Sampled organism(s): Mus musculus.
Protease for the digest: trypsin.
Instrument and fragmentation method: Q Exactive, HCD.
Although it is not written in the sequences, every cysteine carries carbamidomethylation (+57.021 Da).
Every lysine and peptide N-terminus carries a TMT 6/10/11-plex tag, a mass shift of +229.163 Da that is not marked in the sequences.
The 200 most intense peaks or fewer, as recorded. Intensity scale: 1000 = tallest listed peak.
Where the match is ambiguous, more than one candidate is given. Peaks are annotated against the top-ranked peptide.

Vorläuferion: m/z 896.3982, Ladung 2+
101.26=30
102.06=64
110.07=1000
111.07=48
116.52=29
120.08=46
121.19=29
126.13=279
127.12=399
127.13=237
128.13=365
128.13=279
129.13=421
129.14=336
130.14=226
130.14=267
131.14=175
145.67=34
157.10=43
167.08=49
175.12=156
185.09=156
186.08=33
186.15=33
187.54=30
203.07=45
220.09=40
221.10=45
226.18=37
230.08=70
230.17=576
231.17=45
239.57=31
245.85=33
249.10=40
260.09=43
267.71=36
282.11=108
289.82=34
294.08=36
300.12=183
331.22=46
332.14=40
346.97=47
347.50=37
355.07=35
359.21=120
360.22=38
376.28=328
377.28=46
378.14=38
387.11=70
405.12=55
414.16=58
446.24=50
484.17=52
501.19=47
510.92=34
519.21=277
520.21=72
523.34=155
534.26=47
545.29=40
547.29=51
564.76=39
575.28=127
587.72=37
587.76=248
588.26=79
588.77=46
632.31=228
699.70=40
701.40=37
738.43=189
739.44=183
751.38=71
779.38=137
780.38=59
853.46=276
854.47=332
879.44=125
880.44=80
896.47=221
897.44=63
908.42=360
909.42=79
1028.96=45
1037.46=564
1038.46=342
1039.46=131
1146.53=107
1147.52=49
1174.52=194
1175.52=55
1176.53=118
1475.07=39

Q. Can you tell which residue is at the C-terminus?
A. That is serine (S).

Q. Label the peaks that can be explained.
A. 220.09 (y2); 519.21 (y5); 359.21 (b1); 446.24 (b2); 575.28 (b3); 632.31 (b4); 779.38 (b5); 908.42 (b6); 1037.46 (b7); 1174.52 (b8); 587.76 (b8++); 203.07 (y2-NH3); 405.12 (y4-NH3); 501.19 (y5-H2O); 331.22 (a1); 547.29 (a3); 751.38 (a5); 1146.53 (a8); 157.10 (internal PS-CO); 167.08 (internal PS-H2O); 185.09 (internal PS); 230.08 (internal DN); 282.11 (internal PSD-H2O); 300.12 (internal PSD); 414.16 (internal PSDN); 102.06 (E immonium); 110.07 (H immonium); 120.08 (F immonium); 230.17 (tag ion); 126.13 (tag reporter); 127.12 (tag reporter); 127.13 (tag reporter); 128.13 (tag reporter); 128.13 (tag reporter); 129.13 (tag reporter); 129.14 (tag reporter); 130.14 (tag reporter); 130.14 (tag reporter); 131.14 (tag reporter); 111.07 (H immonium isotope); 231.17 (tag ion isotope); 360.22 (b1 isotope); 520.21 (y5 isotope); 588.26 (b8++ isotope); 588.77 (b8++ 2nd isotope); 780.38 (b5 isotope); 909.42 (b6 isotope); 1038.46 (b7 isotope); 1039.46 (b7 2nd isotope); 1147.52 (a8 isotope); 1175.52 (b8 isotope)

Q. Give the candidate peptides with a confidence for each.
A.
1. ESEGFEEHVPSDNS: very high